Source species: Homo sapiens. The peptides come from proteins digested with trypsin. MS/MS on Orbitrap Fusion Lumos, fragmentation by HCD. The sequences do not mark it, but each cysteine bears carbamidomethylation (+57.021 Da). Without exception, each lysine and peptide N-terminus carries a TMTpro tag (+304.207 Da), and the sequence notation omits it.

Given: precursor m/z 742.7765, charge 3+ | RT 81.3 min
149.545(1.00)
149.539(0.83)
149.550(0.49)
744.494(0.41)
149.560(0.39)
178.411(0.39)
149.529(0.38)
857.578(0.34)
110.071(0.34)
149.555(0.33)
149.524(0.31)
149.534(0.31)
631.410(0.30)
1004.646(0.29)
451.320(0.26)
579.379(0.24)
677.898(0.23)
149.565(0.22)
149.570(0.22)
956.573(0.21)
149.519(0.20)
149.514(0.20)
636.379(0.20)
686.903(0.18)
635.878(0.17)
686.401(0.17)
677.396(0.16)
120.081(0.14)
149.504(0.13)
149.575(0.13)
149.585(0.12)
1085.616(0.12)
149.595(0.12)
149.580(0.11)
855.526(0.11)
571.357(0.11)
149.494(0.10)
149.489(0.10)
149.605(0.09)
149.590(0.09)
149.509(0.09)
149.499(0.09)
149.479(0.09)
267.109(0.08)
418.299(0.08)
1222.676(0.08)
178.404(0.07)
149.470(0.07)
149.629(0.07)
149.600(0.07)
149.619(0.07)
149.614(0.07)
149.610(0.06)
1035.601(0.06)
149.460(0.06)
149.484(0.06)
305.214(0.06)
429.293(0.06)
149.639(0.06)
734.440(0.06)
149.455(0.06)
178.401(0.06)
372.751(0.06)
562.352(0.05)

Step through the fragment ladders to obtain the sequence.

With a charge of 3+, the precursor at m/z 742.7765 amounts to 2225.308 Da as a neutral molecule.

y ladder, read from the C-terminal end, beginning with water plus a proton (19.018):
y1 451.320: +432.302 = K(+304.21)
y2 579.379: +128.059 = Q
y4 855.526: +276.147 = a gap consistent with L/I + Y
y5 956.573: +101.047 = T
y6 1085.616: +129.043 = E
y7 1222.676: +137.060 = H
From the final y ion to the whole peptide (MH+): 1003.64 = an unassigned stretch

b ladder as read from the N-terminus, with a proton (1.007) as the base:
b1 418.299: +417.292 = L/I with the terminal +304.21
b ion 631.410: +213.111 = a gap consistent with G + R, or N + V
b ion 744.494: +113.084 = L/I
b ion 857.578: +113.084 = L/I
b ion 1004.646: +147.068 = F

Together the steps give L<213.111>LLFHET<276.147>QK, with each open stretch written as its mass. L = Leu or Ile.

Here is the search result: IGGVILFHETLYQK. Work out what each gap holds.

Gap 213.111 -> GGV (213.111)
Gap 276.147 -> LY (276.147)
Whole peptide: calculated 2225.307 Da, measured 2225.308.

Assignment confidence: confident, 99%
Peaks accounted for:
  110.071 imm H
  120.081 imm F
  305.214 whole tag
  418.299 b_1
  451.320 y_1
  562.352 y_2-NH3
  571.357 b_8++
  579.379 y_2
  631.410 b_4
  635.878 b_9++
  636.379 b_9++ isotope
  677.396 b_10-H2O++
  677.898 b_10-H2O++ isotope
  686.401 b_10++
  686.903 b_10++ isotope
  744.494 b_5
  855.526 y_4
  857.578 b_6
  956.573 y_5
  1004.646 b_7
  1085.616 y_6
  1222.676 y_7